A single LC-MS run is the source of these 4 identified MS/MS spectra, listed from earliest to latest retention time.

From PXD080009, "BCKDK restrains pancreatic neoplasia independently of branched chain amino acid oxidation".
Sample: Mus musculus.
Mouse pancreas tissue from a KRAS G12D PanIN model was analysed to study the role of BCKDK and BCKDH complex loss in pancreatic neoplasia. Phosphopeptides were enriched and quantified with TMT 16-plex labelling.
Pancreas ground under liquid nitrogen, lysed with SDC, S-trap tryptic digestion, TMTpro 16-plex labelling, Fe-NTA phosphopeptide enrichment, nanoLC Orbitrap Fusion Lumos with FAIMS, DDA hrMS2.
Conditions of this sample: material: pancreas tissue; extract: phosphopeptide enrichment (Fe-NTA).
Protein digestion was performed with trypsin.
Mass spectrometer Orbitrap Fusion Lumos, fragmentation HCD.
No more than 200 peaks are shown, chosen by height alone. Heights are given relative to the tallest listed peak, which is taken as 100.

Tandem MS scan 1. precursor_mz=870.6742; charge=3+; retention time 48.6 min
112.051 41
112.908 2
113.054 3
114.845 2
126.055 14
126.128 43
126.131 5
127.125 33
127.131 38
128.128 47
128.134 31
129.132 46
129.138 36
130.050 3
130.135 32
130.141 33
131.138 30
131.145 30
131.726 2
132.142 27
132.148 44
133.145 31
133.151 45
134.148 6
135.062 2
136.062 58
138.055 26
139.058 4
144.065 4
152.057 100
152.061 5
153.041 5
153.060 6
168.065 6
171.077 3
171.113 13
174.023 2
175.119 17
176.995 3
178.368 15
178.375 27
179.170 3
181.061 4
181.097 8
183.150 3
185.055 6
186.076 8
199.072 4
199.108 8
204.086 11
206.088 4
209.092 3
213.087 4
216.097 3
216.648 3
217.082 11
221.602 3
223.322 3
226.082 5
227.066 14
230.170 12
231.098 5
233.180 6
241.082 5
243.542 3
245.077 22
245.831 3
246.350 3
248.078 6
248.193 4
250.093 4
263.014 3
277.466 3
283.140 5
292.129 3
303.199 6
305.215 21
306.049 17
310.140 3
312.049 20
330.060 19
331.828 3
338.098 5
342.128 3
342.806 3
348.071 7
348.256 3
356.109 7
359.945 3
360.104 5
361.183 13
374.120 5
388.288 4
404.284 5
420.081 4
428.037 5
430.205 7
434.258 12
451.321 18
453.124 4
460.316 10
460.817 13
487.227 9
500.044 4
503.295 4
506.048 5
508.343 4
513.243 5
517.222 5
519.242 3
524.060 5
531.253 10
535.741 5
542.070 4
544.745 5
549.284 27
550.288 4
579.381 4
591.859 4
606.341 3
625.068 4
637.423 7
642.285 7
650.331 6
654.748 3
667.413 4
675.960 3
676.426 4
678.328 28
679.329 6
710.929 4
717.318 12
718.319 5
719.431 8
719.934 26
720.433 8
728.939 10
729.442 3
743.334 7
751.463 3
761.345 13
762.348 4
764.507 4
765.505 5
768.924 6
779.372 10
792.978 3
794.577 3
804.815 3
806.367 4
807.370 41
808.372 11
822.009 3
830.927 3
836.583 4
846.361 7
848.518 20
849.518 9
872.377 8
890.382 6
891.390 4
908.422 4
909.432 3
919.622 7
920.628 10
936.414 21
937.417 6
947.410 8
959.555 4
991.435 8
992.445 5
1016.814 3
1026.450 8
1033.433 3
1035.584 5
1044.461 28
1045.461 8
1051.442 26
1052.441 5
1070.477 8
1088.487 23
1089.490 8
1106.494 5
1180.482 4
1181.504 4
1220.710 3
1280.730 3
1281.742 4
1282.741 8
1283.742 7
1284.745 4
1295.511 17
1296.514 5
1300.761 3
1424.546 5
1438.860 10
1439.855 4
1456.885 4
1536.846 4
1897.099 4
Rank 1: [+304.2071]-EDEEEDEDEPTETETS[+79.9663]GER (very likely) / [+304.2071]-EDEEEDEDEPTETET[+79.9663]SGER (long shot)
The site of the modification is ambiguous.
Intensity explained: 47%
Residues whose order the peaks leave open: P10-S16, G17-E18
Fragment annotation (top candidate): {"128.128": "tag reporter", "129.132": "tag reporter", "133.151": "tag reporter", "132.148": "tag reporter", "126.128": "tag reporter", "807.370": "b4", "127.131": "tag reporter", "129.138": "tag reporter", "127.125": "tag reporter", "130.141": "tag reporter", "130.135": "tag reporter", "128.134": "tag reporter", "133.145": "tag reporter", "131.145": "tag reporter", "131.138": "tag reporter", "678.328": "b3", "549.284": "b2", "132.142": "tag reporter", "1051.442": "b6", "1088.487": "y10-H3PO4", "936.414": "b5", "305.215": "whole tag", "1295.511": "b8", "175.119": "y1", "761.345": "y7-H3PO4", "361.183": "y3", "434.258": "b1", "808.372": "b4 isotope", "779.372": "a4", "531.253": "y5-H3PO4", "991.435": "y9-H3PO4", "1089.490": "y10-H3PO4 isotope", "181.097": "y3 2+", "356.109": "int DEE-H2O", "430.205": "y4-H3PO4", "134.148": "tag reporter", "890.382": "y8-H3PO4", "650.331": "a3", "937.417": "b5 isotope", "679.329": "b3 isotope", "360.104": "int DED", "1052.441": "b6 isotope", "374.120": "int DEE", "544.745": "y10-H3PO4 2+", "1296.514": "b8 isotope", "1424.546": "b9", "992.445": "y9-H3PO4 isotope", "126.131": "tag reporter", "891.390": "y8-H3PO4 isotope", "1180.482": "b7", "550.288": "b2 isotope", "762.348": "y7-H3PO4 isotope", "908.422": "a5", "1033.433": "b6-H2O", "342.128": "int DEP", "909.432": "a5 isotope"}

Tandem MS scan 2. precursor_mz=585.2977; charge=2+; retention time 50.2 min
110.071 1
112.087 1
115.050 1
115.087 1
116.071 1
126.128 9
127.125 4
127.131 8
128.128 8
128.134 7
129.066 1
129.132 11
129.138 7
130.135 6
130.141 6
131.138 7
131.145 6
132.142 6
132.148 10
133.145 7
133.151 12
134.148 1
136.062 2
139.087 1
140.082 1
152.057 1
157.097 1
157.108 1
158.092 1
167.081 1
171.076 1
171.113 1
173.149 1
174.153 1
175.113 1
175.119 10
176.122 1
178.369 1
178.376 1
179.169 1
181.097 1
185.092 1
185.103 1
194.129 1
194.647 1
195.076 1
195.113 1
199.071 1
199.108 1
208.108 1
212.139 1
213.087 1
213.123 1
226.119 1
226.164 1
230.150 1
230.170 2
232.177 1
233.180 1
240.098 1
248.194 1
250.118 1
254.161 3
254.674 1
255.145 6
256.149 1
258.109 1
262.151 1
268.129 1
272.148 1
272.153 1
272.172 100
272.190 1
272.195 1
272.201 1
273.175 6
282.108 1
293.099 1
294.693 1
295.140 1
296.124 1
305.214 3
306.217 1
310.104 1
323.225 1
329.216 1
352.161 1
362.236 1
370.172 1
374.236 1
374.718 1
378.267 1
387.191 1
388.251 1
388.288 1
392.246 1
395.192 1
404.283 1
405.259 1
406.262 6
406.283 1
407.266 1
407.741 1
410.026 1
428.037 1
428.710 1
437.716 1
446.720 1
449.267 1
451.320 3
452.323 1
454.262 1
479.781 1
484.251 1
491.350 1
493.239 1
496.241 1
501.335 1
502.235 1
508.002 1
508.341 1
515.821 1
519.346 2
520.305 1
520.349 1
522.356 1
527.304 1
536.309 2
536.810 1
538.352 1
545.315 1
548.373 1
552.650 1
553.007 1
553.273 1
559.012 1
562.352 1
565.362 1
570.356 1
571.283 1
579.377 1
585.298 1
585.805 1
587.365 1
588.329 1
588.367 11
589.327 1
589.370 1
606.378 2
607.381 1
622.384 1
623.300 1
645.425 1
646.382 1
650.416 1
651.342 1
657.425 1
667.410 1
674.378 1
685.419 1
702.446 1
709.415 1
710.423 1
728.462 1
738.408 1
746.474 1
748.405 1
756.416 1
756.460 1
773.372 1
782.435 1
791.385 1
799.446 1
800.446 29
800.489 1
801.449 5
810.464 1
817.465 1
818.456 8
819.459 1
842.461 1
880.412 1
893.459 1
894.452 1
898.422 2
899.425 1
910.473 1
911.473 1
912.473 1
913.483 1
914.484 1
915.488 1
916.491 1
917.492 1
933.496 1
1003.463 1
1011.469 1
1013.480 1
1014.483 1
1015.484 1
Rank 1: [+304.2071]-TLS[+79.9663]PDPR (near certain)
Intensity explained: 78%
Residues whose order the peaks leave open: P4-D5
Fragment annotation: {"272.172": "y2", "800.446": "b5-H3PO4", "133.151": "tag reporter", "588.367": "b3-H3PO4", "129.132": "tag reporter", "175.119": "y1", "132.148": "tag reporter", "126.128": "tag reporter", "127.131": "tag reporter", "128.128": "tag reporter", "128.134": "tag reporter", "129.138": "tag reporter", "131.138": "tag reporter", "133.145": "tag reporter", "406.262": "b1", "130.141": "tag reporter", "132.142": "tag reporter", "130.135": "tag reporter", "255.145": "y2-NH3", "131.145": "tag reporter", "801.449": "b5-H3PO4 isotope", "127.125": "tag reporter", "305.214": "whole tag", "254.161": "y2-H2O", "519.346": "b2", "536.309": "precursor-H3PO4 2+", "898.422": "b5", "484.251": "y4", "134.148": "tag reporter", "589.370": "b3-H3PO4 isotope", "158.092": "y1-NH3", "378.267": "a1", "685.419": "b4-H3PO4", "501.335": "b2-H2O", "112.087": "imm(R-NH3)", "536.810": "precursor-H3PO4 2+ isotope", "585.298": "precursor 2+", "491.350": "a2", "185.092": "int PD-CO", "157.108": "y1-H2O", "370.172": "y3-NH3", "176.122": "y1 isotope", "213.087": "int PD", "899.425": "b5 isotope", "880.412": "b5-H2O", "407.266": "b1 isotope", "520.349": "b2 isotope", "553.273": "y5-H3PO4", "256.149": "y2-NH3 isotope", "306.217": "whole tag isotope"}

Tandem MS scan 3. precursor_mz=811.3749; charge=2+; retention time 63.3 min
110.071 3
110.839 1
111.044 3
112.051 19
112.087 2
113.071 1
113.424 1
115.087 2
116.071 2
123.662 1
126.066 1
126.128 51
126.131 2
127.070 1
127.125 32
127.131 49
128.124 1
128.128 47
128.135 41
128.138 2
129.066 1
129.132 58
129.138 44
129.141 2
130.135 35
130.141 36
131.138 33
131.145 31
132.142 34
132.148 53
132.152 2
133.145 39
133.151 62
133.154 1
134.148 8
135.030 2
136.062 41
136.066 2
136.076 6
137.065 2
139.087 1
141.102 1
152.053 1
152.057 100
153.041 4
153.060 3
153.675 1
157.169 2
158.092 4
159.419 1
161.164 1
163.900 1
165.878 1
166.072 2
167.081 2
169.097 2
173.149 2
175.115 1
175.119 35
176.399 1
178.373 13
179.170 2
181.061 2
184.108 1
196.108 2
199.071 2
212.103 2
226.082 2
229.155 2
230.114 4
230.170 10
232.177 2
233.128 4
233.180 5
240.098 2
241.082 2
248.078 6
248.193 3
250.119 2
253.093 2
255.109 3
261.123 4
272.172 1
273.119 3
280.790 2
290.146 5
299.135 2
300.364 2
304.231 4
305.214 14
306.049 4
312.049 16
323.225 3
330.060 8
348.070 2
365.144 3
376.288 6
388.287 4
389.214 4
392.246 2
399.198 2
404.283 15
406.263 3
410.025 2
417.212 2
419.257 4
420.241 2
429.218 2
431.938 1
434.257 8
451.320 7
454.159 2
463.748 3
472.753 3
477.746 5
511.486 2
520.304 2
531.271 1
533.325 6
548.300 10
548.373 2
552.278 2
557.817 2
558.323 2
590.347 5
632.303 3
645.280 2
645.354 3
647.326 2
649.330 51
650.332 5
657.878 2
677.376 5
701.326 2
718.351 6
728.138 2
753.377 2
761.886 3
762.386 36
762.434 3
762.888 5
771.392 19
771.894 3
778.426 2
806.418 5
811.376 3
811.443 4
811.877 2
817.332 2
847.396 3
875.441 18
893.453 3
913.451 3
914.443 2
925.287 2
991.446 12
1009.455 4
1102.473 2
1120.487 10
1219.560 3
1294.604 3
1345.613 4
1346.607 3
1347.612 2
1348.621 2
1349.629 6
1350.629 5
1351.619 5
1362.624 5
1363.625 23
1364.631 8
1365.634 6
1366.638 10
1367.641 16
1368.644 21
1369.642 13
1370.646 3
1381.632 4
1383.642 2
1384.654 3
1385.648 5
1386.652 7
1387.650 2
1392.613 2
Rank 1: [+304.2071]-VEGSES[+79.9663]PYVDR (near certain)
Intensity explained: 60%
Residues whose order the peaks leave open: none
Fragment annotation: {"133.151": "tag reporter", "129.132": "tag reporter", "132.148": "tag reporter", "649.330": "y5", "126.128": "tag reporter", "127.131": "tag reporter", "128.128": "tag reporter", "129.138": "tag reporter", "128.135": "tag reporter", "133.145": "tag reporter", "130.141": "tag reporter", "762.386": "precursor-H3PO4 2+", "130.135": "tag reporter", "175.119": "y1", "132.142": "tag reporter", "131.138": "tag reporter", "127.125": "tag reporter", "131.145": "tag reporter", "875.441": "b6-H3PO4", "404.283": "b1", "305.214": "whole tag", "991.446": "y9-H3PO4", "1120.487": "y10-H3PO4", "134.148": "tag reporter", "533.325": "b2", "718.351": "y6-H3PO4", "136.076": "imm(Y)", "376.288": "a1", "290.146": "y2", "806.418": "b5", "590.347": "b3", "762.888": "precursor-H3PO4 2+ isotope", "650.332": "y5 isotope", "677.376": "b4", "158.092": "y1-NH3", "389.214": "y3", "273.119": "y2-NH3", "632.303": "y5-NH3", "811.376": "precursor 2+", "847.396": "y7-H3PO4", "112.087": "imm(R-NH3)", "778.426": "a5", "811.877": "precursor 2+ isotope", "129.141": "tag reporter", "126.131": "tag reporter", "552.278": "y4", "128.138": "tag reporter", "132.152": "tag reporter", "133.154": "tag reporter", "128.124": "tag reporter"}

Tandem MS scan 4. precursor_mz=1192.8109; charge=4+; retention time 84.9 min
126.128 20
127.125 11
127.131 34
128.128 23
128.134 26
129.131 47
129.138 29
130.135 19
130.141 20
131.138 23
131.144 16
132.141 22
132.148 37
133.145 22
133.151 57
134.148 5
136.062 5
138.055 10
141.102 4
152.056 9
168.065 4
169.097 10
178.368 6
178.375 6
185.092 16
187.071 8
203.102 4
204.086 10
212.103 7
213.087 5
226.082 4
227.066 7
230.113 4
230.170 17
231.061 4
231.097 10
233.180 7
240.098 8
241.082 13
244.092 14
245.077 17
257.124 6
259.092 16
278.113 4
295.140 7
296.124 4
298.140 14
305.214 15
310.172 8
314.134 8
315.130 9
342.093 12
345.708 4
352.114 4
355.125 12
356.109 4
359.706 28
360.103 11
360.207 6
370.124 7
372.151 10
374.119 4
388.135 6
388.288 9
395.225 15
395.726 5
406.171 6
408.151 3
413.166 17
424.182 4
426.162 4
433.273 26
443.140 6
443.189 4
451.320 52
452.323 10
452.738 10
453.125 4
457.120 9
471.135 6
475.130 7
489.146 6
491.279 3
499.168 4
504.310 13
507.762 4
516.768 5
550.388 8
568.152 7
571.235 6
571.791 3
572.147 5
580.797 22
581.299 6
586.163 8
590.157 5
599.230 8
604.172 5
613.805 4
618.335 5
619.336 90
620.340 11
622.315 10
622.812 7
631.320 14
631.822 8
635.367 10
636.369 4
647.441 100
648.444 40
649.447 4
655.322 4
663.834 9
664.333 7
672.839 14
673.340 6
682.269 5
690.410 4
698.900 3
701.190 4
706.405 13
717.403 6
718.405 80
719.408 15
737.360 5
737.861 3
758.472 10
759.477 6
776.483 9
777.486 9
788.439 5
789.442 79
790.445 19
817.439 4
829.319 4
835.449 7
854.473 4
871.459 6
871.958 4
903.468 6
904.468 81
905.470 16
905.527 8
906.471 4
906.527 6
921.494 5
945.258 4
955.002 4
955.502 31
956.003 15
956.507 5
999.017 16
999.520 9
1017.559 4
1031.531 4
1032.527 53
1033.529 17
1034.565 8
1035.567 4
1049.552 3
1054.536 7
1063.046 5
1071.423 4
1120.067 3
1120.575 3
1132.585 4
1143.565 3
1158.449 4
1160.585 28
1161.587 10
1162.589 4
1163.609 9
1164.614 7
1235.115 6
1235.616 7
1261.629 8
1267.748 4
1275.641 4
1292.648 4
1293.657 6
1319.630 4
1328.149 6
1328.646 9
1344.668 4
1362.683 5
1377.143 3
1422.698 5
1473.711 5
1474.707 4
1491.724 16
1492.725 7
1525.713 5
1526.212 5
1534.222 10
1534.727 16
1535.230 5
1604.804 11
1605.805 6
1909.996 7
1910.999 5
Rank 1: [+304.2071]-QADVADQQTTELPAENGETENQSPASEEEK[+304.2071]EAK[+304.2071]S[+79.9663]D (near certain)
Intensity explained: 59%
Residues whose order the peaks leave open: P13-N16, G17-D35
Fragment annotation: {"619.336": "b3", "904.468": "b6", "718.405": "b4", "789.442": "b5", "133.151": "tag reporter", "1032.527": "b7", "129.131": "tag reporter", "132.148": "tag reporter", "127.131": "tag reporter", "955.502": "y12-H3PO4 2+", "129.138": "tag reporter", "1160.585": "b8", "128.134": "tag reporter", "433.273": "b1", "131.138": "tag reporter", "128.128": "tag reporter", "133.145": "tag reporter", "132.141": "tag reporter", "130.141": "tag reporter", "126.128": "tag reporter", "790.445": "b5 isotope", "130.135": "tag reporter", "1033.529": "b7 isotope", "185.092": "int SP", "259.092": "int EE", "905.470": "b6 isotope", "131.144": "tag reporter", "999.017": "y13-H3PO4 2+", "1491.724": "b11", "956.003": "y12-H3PO4 2+ isotope", "719.408": "b4 isotope", "305.214": "whole tag", "244.092": "int DQ", "298.140": "int PAE", "504.310": "b2", "706.405": "y4-H3PO4", "241.082": "int EE-H2O", "620.340": "b3 isotope", "127.125": "tag reporter", "1604.804": "b12", "231.097": "int TE", "169.097": "int PA", "372.151": "int DQQ", "635.367": "y3-H3PO4", "1161.587": "b8 isotope", "315.130": "int ADQ", "1328.646": "y19-H3PO4 2+ isotope", "999.520": "y13-H3PO4 2+ isotope", "187.071": "int AD", "1261.629": "b9", "212.103": "int QT-H2O", "835.449": "y5-H3PO4", "1909.996": "y12-H3PO4", "1492.725": "b11 isotope", "370.124": "int EEE-H2O", "1235.616": "y17-H3PO4 2+ isotope", "1605.805": "b12 isotope", "257.124": "int QQ", "388.135": "int EEE", "1235.115": "y17-H3PO4 2+", "871.459": "y10-H3PO4 2+", "1328.149": "y19-H3PO4 2+", "213.087": "int TE-H2O", "134.148": "tag reporter", "1063.046": "y14-H3PO4 2+", "956.507": "y12-H3PO4 2+ 2nd isotope", "1362.683": "b10", "1910.999": "y12-H3PO4 isotope", "1473.711": "b11-H2O", "203.102": "int TT", "906.471": "b6 2nd isotope", "1344.668": "b10-H2O", "1267.748": "y6-H3PO4", "690.410": "a4", "230.113": "int QT", "1474.707": "b11-H2O isotope", "1132.585": "a8", "636.369": "y3-H3PO4 isotope", "871.958": "y10-H3PO4 2+ isotope", "1162.589": "b8 2nd isotope", "443.189": "int ADQQ", "141.102": "int PA-CO", "1143.565": "b8-NH3", "698.900": "y7-H3PO4 2+", "1120.575": "y15-H3PO4 2+ isotope", "1120.067": "y15-H3PO4 2+", "1377.143": "y19 2+"}